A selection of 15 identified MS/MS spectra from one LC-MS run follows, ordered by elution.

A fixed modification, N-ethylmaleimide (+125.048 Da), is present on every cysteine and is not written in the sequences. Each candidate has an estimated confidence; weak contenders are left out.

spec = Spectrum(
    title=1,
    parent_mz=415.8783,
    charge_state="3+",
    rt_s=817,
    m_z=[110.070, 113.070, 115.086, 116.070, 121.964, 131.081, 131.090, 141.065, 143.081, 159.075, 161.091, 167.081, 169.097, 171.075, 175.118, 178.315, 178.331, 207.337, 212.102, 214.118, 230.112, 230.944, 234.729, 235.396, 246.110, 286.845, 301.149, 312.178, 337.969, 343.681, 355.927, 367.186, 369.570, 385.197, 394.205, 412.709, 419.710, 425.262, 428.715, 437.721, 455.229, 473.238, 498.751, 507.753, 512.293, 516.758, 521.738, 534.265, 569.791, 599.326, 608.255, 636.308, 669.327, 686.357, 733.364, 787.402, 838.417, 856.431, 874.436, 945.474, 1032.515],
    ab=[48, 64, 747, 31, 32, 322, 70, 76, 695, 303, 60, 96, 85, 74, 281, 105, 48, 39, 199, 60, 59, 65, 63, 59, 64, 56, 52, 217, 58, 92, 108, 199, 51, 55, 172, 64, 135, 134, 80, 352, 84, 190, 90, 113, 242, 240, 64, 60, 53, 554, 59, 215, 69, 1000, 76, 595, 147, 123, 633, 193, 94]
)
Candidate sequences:
1. AAASASTSSSIHR 0.99
Formula: C49H84N18O20
Cleavages seen: 11 of 12
Residues the ladder does not order: none
Peaks accounted for: 686.357 is y6; 115.086 is a2; 143.081 is b2; 874.436 is y8; 787.402 is y7; 599.326 is y5; 437.721 is y8^2; 131.081 is internal AS-CO; 159.075 is internal AS; 175.118 is y1; 512.293 is y4; 516.758 is y10^2; 312.178 is y2; 212.102 is internal AAS-H2O; 945.474 is y9; 473.238 is y9^2; 394.205 is y7^2; 425.262 is y3; 856.431 is y8-H2O; 507.753 is y10-H2O^2; 1032.515 is y10; 343.681 is y6^2; 428.715 is y8-H2O^2; 141.065 is internal AS-H2O; 669.327 is y6-NH3; 246.110 is internal SAS; 214.118 is b3; 230.112 is internal AAS; 385.197 is y7-H2O^2; 301.149 is b4; 110.070 is imm(H)

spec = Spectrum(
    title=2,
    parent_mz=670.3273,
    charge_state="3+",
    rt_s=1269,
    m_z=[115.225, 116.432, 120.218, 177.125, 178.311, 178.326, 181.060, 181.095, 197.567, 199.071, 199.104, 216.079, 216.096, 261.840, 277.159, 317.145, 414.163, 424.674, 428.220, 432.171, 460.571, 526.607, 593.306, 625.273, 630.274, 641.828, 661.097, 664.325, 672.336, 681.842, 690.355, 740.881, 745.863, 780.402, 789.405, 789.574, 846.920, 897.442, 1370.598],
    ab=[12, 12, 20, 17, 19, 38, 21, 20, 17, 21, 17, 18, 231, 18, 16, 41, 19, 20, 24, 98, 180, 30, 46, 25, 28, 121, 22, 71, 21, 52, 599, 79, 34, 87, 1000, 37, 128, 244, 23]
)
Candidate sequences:
1. SQTDPTPPPPSNSRPSTSR 0.90
Formula: C82H133N27O32
Cleavages seen: 7 of 18
Source protein: DNA-(apurinic or apyrimidinic site) endonuclease (FGENESH: predicted gene_2.439, A0A0K3C6V8)
Residues the ladder does not order: S1-Q2, P9-R19
Peaks accounted for: 789.405 is y15^2; 690.355 is y13^2; 897.442 is y17^2; 216.096 is b2; 846.920 is y16^2; 641.828 is y12^2; 432.171 is b4; 780.402 is y15-H2O^2; 740.881 is y14^2; 664.325 is precursor-H2O^3; 681.842 is y13-NH3^2; 593.306 is y11^2; 317.145 is b3; 630.274 is b6; 199.071 is b2-NH3; 414.163 is b4-H2O

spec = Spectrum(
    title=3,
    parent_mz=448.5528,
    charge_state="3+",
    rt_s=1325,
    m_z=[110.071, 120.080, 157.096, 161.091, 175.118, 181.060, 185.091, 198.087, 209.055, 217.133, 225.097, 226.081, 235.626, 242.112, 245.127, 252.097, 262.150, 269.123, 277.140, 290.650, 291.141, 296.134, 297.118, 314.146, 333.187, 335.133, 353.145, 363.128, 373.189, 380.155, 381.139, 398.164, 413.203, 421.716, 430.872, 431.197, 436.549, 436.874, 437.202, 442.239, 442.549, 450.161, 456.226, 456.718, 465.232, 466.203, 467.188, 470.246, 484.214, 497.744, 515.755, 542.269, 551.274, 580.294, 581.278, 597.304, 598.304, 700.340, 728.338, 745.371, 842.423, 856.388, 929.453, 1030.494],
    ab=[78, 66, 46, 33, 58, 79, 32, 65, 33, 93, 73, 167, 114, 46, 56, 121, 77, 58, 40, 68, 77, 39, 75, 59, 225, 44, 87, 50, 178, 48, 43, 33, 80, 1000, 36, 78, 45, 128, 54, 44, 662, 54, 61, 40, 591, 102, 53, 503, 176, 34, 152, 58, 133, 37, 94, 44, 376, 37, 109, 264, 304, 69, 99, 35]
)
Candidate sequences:
1. QNATSPFQHASR 0.99
Formula: C56H86N20O19
Cleavages seen: 10 of 11
Residues the ladder does not order: Q1-N2
Peaks accounted for: 421.716 is y7^2; 442.549 is precursor-H2O^3; 465.232 is y8^2; 470.246 is y4; 598.304 is y5; 842.423 is y7; 745.371 is y6; 333.187 is y3; 373.189 is y6^2; 484.214 is b5-H2O; 226.081 is b2-NH3; 515.755 is y9^2; 551.274 is y10^2; 235.626 is y4^2; 728.338 is b7-H2O; 929.453 is y8; 581.278 is internal PFQHA; 413.203 is y7-NH3^2; 110.071 is imm(H); 291.141 is y5-NH3^2; 262.150 is y2; 297.118 is b3-NH3; 225.097 is b2-H2O; 856.388 is b8-H2O; 290.650 is y5-H2O^2; 120.080 is imm(F); 456.226 is y8-H2O^2; 314.146 is b3; 175.118 is y1; 542.269 is y10-H2O^2; 245.127 is y2-NH3; 157.096 is internal SP-CO; 456.718 is y8-NH3^2; 296.134 is b3-H2O; 580.294 is y5-H2O; 1030.494 is y9; 398.164 is b4-NH3; 185.091 is internal SP

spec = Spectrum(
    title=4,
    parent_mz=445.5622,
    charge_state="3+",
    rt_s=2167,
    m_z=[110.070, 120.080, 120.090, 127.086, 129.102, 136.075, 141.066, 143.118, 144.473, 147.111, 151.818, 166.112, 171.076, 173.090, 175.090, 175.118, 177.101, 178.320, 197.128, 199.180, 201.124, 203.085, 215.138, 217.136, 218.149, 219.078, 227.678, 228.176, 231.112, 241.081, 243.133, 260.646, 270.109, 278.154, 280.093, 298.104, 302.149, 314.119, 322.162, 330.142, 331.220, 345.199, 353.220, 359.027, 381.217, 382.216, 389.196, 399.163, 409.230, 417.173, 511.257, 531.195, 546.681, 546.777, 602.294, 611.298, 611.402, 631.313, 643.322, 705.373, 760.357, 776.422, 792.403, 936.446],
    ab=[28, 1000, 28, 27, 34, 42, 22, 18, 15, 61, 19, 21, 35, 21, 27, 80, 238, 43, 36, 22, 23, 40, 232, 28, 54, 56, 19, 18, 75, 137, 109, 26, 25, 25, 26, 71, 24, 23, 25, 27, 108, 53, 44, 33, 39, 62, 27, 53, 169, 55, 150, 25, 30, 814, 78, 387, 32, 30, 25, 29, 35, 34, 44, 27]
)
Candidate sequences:
1. LEAMLETTDRR 0.99
Formula: C54H95N17O20S
Cleavages seen: 6 of 10
Residues the ladder does not order: M4-L5, E6-D9
Peaks accounted for: 546.777 is y9^2; 611.298 is y10^2; 215.138 is a2; 511.257 is y8^2; 243.133 is b2; 331.220 is y2; 175.118 is y1; 602.294 is y10-H2O^2; 760.357 is y6-NH3; 631.313 is y5-NH3; 389.196 is y6^2; 166.112 is y2^2

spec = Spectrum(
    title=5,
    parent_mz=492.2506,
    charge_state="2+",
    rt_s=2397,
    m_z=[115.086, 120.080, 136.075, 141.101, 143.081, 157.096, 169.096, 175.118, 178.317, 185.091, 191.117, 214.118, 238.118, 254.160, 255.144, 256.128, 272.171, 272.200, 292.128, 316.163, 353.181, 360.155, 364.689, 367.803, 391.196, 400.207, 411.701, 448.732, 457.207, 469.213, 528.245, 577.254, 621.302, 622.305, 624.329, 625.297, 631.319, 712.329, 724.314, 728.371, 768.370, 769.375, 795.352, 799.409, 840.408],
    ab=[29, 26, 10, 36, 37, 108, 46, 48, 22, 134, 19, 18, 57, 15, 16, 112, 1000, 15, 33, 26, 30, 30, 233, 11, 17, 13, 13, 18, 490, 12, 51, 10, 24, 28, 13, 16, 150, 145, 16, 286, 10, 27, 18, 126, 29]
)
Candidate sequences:
1. SPAPPFDPR 0.99
Formula: C45H66N12O13
Cleavages seen: 6 of 8
Residues the ladder does not order: P5-D7
Peaks accounted for: 272.171 is y2; 457.207 is internal PPFD; 728.371 is y6; 364.689 is y6^2; 631.319 is y5; 712.329 is b7; 185.091 is b2; 799.409 is y7; 256.128 is b3; 157.096 is a2; 238.118 is b3-H2O; 175.118 is y1; 169.096 is internal PA; 141.101 is internal PA-CO; 360.155 is internal PFD; 353.181 is b4; 120.080 is imm(F); 316.163 is y5^2; 448.732 is y8^2; 625.297 is internal PAPPFD; 255.144 is y2-NH3; 254.160 is y2-H2O; 400.207 is y7^2

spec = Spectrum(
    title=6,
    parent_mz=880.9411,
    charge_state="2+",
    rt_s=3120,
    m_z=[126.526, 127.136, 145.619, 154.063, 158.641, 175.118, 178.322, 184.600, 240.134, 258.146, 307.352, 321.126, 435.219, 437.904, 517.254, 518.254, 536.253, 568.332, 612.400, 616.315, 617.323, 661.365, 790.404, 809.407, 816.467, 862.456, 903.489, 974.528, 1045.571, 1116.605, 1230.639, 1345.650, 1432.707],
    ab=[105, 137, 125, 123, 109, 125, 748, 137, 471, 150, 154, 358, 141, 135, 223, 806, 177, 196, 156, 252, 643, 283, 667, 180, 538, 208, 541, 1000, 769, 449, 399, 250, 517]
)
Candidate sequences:
1. ASVASDNAAAIESAVQTR 0.99
Formula: C71H121N23O29
Cleavages seen: 10 of 17
Residues the ladder does not order: A1-V3, S5-D6, S13-T17
Peaks accounted for: 974.528 is y9; 1045.571 is y10; 790.404 is y7; 903.489 is y8; 1432.707 is y14; 240.134 is b3-H2O; 1116.605 is y11; 1230.639 is y12; 661.365 is y6; 258.146 is b3; 175.118 is y1

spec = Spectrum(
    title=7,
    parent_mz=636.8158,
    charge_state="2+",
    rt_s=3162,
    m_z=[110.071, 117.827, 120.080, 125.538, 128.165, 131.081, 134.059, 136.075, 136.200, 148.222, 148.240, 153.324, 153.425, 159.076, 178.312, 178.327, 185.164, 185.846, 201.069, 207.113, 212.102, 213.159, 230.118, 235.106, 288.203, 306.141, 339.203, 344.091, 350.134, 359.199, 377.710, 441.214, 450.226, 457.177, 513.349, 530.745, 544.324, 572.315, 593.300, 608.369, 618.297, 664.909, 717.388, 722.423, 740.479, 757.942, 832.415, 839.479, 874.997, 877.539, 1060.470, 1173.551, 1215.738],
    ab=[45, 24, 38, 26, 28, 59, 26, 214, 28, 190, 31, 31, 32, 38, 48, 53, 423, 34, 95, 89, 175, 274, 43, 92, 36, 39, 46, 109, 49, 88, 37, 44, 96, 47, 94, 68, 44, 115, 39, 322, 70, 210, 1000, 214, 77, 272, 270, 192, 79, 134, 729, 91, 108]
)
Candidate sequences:
1. VLCDPSTGLSR 0.90
Formula: C53H89N15O19S
Cleavages seen: 4 of 10
Residues the ladder does not order: P5-R11
Peaks accounted for: 717.388 is y7; 1060.470 is y9; 185.164 is a2; 213.159 is b2; 832.415 is y8; 344.091 is internal CD; 1173.551 is y10; 359.199 is y7^2; 530.745 is y9^2; 457.177 is internal LCD; 441.214 is b3
Likely also present: ASAYADLPIQHGGIPLRK (3+, m/z 636.35): 159.076 is b2; 513.349 is y4; 740.479 is y7; 877.539 is y8; 1215.738 is y11

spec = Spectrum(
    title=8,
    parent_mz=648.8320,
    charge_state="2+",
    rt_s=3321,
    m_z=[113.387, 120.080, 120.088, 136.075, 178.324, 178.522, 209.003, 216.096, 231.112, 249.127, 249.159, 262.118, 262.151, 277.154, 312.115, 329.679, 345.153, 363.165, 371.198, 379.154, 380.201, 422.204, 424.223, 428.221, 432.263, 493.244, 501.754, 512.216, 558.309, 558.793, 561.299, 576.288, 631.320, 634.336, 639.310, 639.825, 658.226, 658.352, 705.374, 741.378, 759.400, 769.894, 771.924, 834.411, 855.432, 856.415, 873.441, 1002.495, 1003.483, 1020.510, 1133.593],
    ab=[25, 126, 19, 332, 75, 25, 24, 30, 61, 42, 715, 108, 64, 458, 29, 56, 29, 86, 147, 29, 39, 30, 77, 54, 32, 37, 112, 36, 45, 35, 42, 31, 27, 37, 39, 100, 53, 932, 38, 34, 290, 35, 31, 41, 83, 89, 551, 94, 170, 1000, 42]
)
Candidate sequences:
1. YLFNTPEAVSR 0.99
Formula: C59H89N15O18
Cleavages seen: 7 of 10
Residues the ladder does not order: E7-V9, S10-R11
Peaks accounted for: 1020.510 is y9; 658.352 is y6; 249.159 is a2; 873.441 is y8; 277.154 is b2; 136.075 is imm(Y); 759.400 is y7; 1003.483 is y9-NH3; 371.198 is y7-H2O^2; 120.080 is imm(F); 501.754 is y9-H2O^2; 262.118 is internal FN; 639.825 is precursor-H2O^2; 1002.495 is y9-H2O; 856.415 is y8-NH3; 363.165 is internal FNT; 855.432 is y8-H2O; 424.223 is b3; 262.151 is y2; 329.679 is y6^2; 428.221 is y8-H2O^2; 1133.593 is y10; 561.299 is y5; 639.310 is b5; 380.201 is y7^2; 558.793 is y10-NH3^2; 216.096 is internal NT; 345.153 is internal FNT-H2O

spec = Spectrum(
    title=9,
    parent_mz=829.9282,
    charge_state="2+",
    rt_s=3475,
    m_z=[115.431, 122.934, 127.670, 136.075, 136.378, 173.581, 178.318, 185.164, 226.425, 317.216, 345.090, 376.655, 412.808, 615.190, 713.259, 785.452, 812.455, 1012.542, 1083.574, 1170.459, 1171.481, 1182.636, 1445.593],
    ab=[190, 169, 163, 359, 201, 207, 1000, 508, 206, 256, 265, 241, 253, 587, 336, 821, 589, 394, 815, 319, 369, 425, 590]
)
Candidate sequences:
1. QNSFVAAEPELVAQR 0.90
Formula: C72H115N21O24
Cleavages seen: 4 of 14
Residues the ladder does not order: Q1-F4, A7-E8, P9-R15
Peaks accounted for: 1083.574 is y10; 812.455 is y7; 1182.636 is y11; 1012.542 is y9

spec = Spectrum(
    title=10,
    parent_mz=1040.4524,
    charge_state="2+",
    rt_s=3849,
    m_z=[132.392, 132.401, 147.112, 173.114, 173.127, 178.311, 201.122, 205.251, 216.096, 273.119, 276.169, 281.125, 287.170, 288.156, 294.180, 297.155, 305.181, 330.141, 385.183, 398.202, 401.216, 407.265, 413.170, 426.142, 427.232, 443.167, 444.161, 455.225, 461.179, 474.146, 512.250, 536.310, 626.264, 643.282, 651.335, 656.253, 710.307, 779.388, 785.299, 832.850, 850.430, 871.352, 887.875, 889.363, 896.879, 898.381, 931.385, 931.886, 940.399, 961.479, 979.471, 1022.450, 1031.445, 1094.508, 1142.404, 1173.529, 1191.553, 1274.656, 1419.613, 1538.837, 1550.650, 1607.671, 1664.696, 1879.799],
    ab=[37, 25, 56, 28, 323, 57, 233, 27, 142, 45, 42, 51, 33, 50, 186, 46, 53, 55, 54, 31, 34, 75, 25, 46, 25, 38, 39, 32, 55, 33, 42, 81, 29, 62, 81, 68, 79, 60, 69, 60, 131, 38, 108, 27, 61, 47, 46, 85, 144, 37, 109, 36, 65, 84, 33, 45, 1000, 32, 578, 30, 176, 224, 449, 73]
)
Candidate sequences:
1. TVSQGGMCPDEAQDEIFK 0.99
Formula: C87H134N22O33S2
Cleavages seen: 16 of 17
Residues the ladder does not order: T1-V2
Peaks accounted for: 1191.553 is y10; 1419.613 is y11; 1664.696 is y14; 173.127 is a2; 201.122 is b2; 1607.671 is y13; 294.180 is y2; 1550.650 is y12; 940.399 is y16^2; 216.096 is internal SQ; 850.430 is y7; 979.471 is y8; 887.875 is y15-H2O^2; 931.886 is y16-NH3^2; 1094.508 is y9; 651.335 is y5; 536.310 is y4; 710.307 is y11^2; 407.265 is y3; 1879.799 is y16; 656.253 is internal PDEAQD; 1031.445 is precursor-H2O^2; 643.282 is b7-H2O; 896.879 is y15^2; 832.850 is y14^2; 779.388 is y6; 147.112 is y1; 330.141 is internal SQGG; 288.156 is b3; 931.385 is y16-H2O^2; 1173.529 is y10-H2O; 273.119 is internal SQG; 276.169 is y2-H2O; 512.250 is b6-H2O; 871.352 is b8-H2O; 474.146 is internal GGMC; 455.225 is b5-H2O; 398.202 is b4-H2O; 889.363 is b8; 413.170 is internal PDEA

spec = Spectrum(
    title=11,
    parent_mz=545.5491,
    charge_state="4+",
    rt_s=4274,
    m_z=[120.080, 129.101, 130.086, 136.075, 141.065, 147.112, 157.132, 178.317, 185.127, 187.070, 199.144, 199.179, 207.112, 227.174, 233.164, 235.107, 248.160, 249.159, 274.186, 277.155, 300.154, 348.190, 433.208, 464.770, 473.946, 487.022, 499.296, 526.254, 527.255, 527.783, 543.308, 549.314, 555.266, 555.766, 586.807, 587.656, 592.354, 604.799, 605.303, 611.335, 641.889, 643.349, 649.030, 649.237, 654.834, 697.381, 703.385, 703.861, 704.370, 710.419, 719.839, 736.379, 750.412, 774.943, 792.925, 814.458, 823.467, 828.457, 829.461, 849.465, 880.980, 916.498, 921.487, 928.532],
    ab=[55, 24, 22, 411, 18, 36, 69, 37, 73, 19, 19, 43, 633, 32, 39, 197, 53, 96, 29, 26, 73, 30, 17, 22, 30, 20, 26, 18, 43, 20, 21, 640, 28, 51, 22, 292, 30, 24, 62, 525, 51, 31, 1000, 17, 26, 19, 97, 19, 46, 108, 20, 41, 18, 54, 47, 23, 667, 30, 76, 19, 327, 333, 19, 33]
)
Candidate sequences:
1. AYIADPEHVRVPVEELLTK 0.99
Formula: C99H159N25O30
Cleavages seen: 12 of 18
Source protein: Lincomycin-condensing protein lmbA (FGENESH: predicted gene_12.279, A0A0K3CMQ4)
Residues the ladder does not order: R10-V11, P12-L17
Peaks accounted for: 649.030 is y17^3; 823.467 is y14^2; 549.314 is y14^3; 207.112 is a2; 611.335 is y16^3; 136.075 is imm(Y); 916.498 is y16^2; 880.980 is y15^2; 587.656 is y15^3; 235.107 is b2; 710.419 is y12^2; 703.385 is y18^3; 249.159 is internal YI-CO; 300.154 is internal IAD; 185.127 is internal IA; 157.132 is internal IA-CO; 774.943 is y13^2; 248.160 is y2; 641.889 is y11^2; 199.179 is internal LL-CO; 147.112 is y1; 928.532 is y8; 227.174 is internal LL; 592.354 is y10^2; 473.946 is y12^3; 348.190 is b3; 277.155 is internal YI; 129.101 is y1-H2O; 814.458 is y7-NH3; 130.086 is y1-NH3; 464.770 is y8^2; 487.022 is y17^4; 187.070 is internal AD

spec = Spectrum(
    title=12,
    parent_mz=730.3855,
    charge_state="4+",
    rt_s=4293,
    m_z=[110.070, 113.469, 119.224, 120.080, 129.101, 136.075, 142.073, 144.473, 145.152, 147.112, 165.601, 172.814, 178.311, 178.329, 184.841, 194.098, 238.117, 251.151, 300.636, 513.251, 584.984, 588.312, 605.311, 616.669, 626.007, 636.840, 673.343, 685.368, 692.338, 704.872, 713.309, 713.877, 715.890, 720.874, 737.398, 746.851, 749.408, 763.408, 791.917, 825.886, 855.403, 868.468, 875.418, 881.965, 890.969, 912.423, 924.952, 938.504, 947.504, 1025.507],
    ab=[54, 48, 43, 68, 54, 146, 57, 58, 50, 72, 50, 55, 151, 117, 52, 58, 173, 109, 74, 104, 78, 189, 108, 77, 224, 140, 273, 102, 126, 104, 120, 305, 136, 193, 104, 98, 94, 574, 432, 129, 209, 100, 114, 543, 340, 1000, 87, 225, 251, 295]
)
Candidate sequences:
1. IHATEGGIRGLYTGVGPTLIGYSMQGAAK 0.90
Formula: C129H208N36O39S
Cleavages seen: 12 of 28
Residues the ladder does not order: I1-H2, A3-T13, P17-T18, M24-A28
Peaks accounted for: 912.423 is y9; 763.408 is b15^2; 881.965 is b18-H2O^2; 791.917 is b16^2; 890.969 is b18^2; 713.877 is b14^2; 1025.507 is y10; 947.504 is b19^2; 938.504 is b19-H2O^2; 855.403 is y8; 136.075 is imm(Y); 692.338 is y7; 251.151 is b2; 605.311 is y6; 513.251 is y10^2; 704.872 is b14-H2O^2; 685.368 is b13^2; 147.112 is y1; 110.070 is imm(H); 129.101 is y1-H2O

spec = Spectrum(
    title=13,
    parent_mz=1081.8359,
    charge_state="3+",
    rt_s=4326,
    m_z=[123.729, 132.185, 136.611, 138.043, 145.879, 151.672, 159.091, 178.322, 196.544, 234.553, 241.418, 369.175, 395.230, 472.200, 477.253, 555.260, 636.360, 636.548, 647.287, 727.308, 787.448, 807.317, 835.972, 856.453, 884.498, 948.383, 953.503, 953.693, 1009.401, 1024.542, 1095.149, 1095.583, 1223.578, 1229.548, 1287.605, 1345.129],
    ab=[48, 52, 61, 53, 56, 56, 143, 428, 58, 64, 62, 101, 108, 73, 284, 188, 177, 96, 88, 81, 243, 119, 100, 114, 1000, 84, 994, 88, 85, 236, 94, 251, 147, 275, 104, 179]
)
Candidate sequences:
1. (pyro)-QSGLWDGASMGRPSYSQDELAAPGYPLGHGR 0.90
Formula: C141H207N41O46S
Cleavages seen: 11 of 30
Residues the ladder does not order: Q1-L4, S9-R12, P13-L20, G24-Y25, P26-R31
Peaks accounted for: 953.503 is y9; 477.253 is y9^2; 1229.548 is b12; 1095.583 is y11; 1024.542 is y10; 555.260 is b5; 1345.129 is y26^2; 636.360 is y6; 1223.578 is y23^2; 159.091 is imm(W); 856.453 is y8; 1287.605 is y25^2; 369.175 is b4; 1009.401 is b19-H2O^2; 727.308 is b7

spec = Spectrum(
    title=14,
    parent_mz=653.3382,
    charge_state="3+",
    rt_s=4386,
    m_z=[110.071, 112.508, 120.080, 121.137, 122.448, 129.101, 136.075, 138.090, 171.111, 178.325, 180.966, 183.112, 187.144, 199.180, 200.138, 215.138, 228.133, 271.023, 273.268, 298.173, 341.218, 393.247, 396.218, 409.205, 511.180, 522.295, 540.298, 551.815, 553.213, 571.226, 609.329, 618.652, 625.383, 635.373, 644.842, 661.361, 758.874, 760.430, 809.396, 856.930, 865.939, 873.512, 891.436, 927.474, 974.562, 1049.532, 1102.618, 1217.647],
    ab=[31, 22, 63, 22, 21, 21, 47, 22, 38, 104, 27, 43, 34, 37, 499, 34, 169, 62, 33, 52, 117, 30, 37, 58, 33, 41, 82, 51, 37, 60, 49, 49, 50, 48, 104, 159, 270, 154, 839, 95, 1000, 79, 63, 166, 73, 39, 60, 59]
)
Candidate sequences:
1. NLLTCADQTIVSAEARK 0.99
Formula: C82H140N24O29S
Cleavages seen: 10 of 16
Residues the ladder does not order: N1-L2, S12-K17
Peaks accounted for: 865.939 is y15^2; 809.396 is y14^2; 200.138 is a2; 758.874 is y13^2; 228.133 is b2; 661.361 is y6; 760.430 is y7; 341.218 is b3; 644.842 is y12^2; 856.930 is y15-H2O^2; 873.512 is y8; 974.562 is y9; 1102.618 is y10; 1217.647 is y11; 551.815 is y10^2; 609.329 is y11^2; 215.138 is internal LT; 187.144 is internal LT-CO; 129.101 is y1-H2O

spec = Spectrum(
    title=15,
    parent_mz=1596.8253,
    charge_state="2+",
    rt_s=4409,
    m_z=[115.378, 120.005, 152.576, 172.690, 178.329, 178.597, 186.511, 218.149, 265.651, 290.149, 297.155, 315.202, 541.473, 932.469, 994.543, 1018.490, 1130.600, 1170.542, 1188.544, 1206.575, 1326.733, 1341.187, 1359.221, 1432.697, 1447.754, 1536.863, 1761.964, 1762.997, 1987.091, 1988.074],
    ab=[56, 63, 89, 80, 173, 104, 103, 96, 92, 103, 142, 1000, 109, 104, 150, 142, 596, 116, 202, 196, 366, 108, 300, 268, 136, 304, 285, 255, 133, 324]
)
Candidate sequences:
1. TLDFPAQSASSTPQPQPLPVPTASTSSAIPAK 0.90
Formula: C141H226N36O48
Cleavages seen: 8 of 31
Source protein: BY PROTMAP: gi|472580822|gb|EMS18595.1| Zn(2)-C6 fungal-type transcription factor [Rhodosporidium toruloides NP11] gi|647399857|emb|CDR44829.1| RHTO0S10e01442g1_1 [Rhodosporidium toruloides] (FGENESH: predicted gene_3.291, A0A0K3C8D4)
Residues the ladder does not order: T1-S10, S11-T12, P13-Q14, P15-Q16, P17-L18, P19-V20, P21-I29, A31-K32
Peaks accounted for: 315.202 is y3; 1130.600 is y12; 1326.733 is y14; 1536.863 is y16; 1761.964 is y18; 1188.544 is b12-H2O; 1206.575 is b12; 1018.490 is b10; 297.155 is internal PAQ; 1987.091 is y20; 218.149 is y2

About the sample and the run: Species listed for the study: Yarrowia lipolytica and Rhodotorula toruloides. Experimental condition: strain: IFO0880; material: cells; method: label-free data-dependent acquisition, Orbitrap Fusion Lumos. Protease used: trypsin. Fragmentation technique: HCD.